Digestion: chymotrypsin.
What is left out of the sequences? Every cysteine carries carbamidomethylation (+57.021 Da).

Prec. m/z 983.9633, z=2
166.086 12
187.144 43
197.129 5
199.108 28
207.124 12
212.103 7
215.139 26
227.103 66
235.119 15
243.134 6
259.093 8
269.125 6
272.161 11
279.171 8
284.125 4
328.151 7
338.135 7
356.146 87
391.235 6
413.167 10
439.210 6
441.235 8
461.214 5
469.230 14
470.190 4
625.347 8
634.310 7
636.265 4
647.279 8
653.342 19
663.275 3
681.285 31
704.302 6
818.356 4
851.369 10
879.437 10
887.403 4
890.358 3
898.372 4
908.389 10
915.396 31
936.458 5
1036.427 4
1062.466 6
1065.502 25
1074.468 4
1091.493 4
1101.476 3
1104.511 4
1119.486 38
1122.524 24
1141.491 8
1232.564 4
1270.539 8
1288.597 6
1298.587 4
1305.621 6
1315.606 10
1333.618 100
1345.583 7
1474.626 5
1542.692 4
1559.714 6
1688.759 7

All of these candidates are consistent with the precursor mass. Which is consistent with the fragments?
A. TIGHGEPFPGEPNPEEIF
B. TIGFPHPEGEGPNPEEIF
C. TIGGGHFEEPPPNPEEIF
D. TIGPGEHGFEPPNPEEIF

B. Counting the matched b and y ions gives 10 for A, 13 for B, 9 for C and 9 for D.

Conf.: very high
Fragment matches: y1 at 166.086, a2 at 187.144, b2-18 at 197.129, b2 at 215.139, internal-GPN at 269.125, b3 at 272.161, y2 at 279.171, internal-PEG at 284.125, internal-PEE-18 at 338.135, internal-PEE at 356.146, internal-PEGE at 413.167, internal-GFPH at 439.210, internal-PHPE at 461.214, internal-PEEI at 469.230, internal-NPEE at 470.190, a6 at 625.347, y5 at 634.310, internal-PHPEGE at 647.279, b6 at 653.342, b8 at 879.437, b9 at 936.458, b10 at 1065.502, b11-18 at 1104.511, b11 at 1122.524, a13 at 1305.621, b13-18 at 1315.606, b13 at 1333.618, b15-17 at 1542.692, b15 at 1559.714, b16 at 1688.759